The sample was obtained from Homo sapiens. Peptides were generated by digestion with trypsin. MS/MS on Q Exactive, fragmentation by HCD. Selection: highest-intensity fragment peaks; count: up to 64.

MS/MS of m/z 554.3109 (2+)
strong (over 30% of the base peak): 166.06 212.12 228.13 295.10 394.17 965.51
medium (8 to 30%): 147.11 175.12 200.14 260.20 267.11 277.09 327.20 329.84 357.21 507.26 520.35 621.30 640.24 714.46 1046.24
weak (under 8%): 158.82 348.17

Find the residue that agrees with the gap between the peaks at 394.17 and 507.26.
It works out to 113.09, which fits leucine or isoleucine (L/I) (residue mass 113.08).

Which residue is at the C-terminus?
Lysine (K)

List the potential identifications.
[Formyl]-HEVININLK
Reliability: 0.90

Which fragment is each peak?
147.11 y1 | 166.06 b1 | 200.14 internal IN-28 | 228.13 internal IN | 260.20 y2 | 267.11 a2 | 277.09 b2-18 | 295.10 b2 | 327.20 internal VIN | 357.21 y3-17 | 394.17 b3 | 507.26 b4 | 621.30 b5 | 714.46 y6

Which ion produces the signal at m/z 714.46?
m/z 714.46 is y6: the last 6 residues (ININLK), charge 1+.

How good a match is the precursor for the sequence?
By calculation the m/z is 554.3115, which means an error of -1.0 ppm.

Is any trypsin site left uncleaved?
No, none.